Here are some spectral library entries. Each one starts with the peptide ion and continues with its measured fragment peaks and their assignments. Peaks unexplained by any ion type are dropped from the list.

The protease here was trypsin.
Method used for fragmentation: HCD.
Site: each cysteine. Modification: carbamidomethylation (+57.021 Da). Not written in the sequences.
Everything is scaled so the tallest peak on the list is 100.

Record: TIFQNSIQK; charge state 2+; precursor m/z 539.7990
864.453 ... 38 y7
717.391 ... 9 y6
700.367 ... 7 y6-NH3
589.333 ... 10 y5
477.210 ... 7 FQNS internal
475.290 ... 4 y4
424.222 ... 4 y7-NH3^2
388.256 ... 7 y3
315.169 ... 4 NSI internal
275.172 ... 13 y2
258.145 ... 13 y2-NH3
257.161 ... 9 y2-H2O
215.140 ... 13 b2
187.145 ... 100 a2
147.113 ... 20 y1
130.086 ... 10 y1-NH3
129.103 ... 30 y1-H2O
120.081 ... 26 immonium F
Confidence: firm, 99%

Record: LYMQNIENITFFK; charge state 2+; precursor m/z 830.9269
1384.713 ... 21 y11
1253.636 ... 20 y10
1125.589 ... 52 y9
1011.558 ... 36 y8
898.469 ... 55 y7
769.422 ... 21 y6
655.383 ... 18 y5
542.297 ... 50 y4
441.250 ... 19 y3
374.151 ... 16 MQN internal
356.192 ... 16 QNI internal
294.181 ... 28 y2
277.155 ... 77 b2
249.160 ... 100 a2
Confidence: firm, 99%

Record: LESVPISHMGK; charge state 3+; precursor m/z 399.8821
769.406 ... 100 y7
672.350 ... 33 y6
559.266 ... 60 y5
472.232 ... 14 y4
435.236 ... 10 PISH internal
385.205 ... 78 y7^2
376.204 ... 13 y7-H2O^2
356.140 ... 16 SHM internal
335.176 ... 19 y3
312.158 ... 15 b3-H2O
243.134 ... 35 b2
217.082 ... 15 ES internal
215.140 ... 64 a2
199.073 ... 20 ES-H2O internal
197.129 ... 15 VP internal
187.108 ... 14 y2-NH3
169.134 ... 30 VP-CO internal
147.114 ... 24 y1
130.087 ... 15 y1-NH3
129.102 ... 45 y1-H2O
Confidence: firm, 99%

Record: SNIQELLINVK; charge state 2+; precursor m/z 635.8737
956.574 ... 26 y8
939.567 ... 17 y8-NH3
828.525 ... 33 y7
699.482 ... 24 y6
586.399 ... 21 y5
473.311 ... 17 y4
360.226 ... 25 y3
341.217 ... 8 LIN internal
315.165 ... 18 b3
202.083 ... 100 b2
185.056 ... 13 b2-NH3
147.113 ... 51 y1
Confidence: firm, 99%

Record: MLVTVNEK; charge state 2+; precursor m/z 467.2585
802.464 ... 16 y7
689.387 ... 51 y6
672.359 ... 6 y6-NH3
590.319 ... 29 y5
489.268 ... 15 y4
390.197 ... 22 y3
373.177 ... 5 y3-NH3
372.188 ... 4 y3-H2O
276.156 ... 7 y2
258.145 ... 8 y2-H2O
245.133 ... 28 b2
217.137 ... 100 a2
147.113 ... 25 y1
130.087 ... 14 y1-NH3
129.103 ... 37 y1-H2O
104.053 ... 40 immonium M
102.055 ... 5 immonium E
Confidence: firm, 99%